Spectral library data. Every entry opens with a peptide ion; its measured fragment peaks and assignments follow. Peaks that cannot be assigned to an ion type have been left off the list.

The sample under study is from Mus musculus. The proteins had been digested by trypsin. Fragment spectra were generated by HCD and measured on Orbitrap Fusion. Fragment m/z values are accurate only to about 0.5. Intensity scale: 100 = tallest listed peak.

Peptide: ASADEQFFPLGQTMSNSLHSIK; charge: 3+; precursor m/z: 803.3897
120.20 ... 12 immonium F
129.03 ... 20 y1-H2O
158.99 ... 22 b2
212.08 ... 17 b3-H2O
345.11 ... 18 b4
347.24 ... 12 y3
456.18 ... 11 b5-H2O
484.25 ... 14 y4
602.21 ... 9 b6
651.92 ... 11 y12²⁺
757.08 ... 100 y14²⁺
830.63 ... 51 y15²⁺
885.50 ... 19 y8
1016.54 ... 15 y9
1117.58 ... 17 y10
1118.63 ... 13 y10 iso1
1131.58 ... 15 b21²⁺
1245.76 ... 4 y11
1285.71 ... 7 y12-NH3
1302.62 ... 13 y12
1303.59 ... 11 y12 iso1
1415.77 ... 4 y13
1512.84 ... 13 y14
How sure: 99%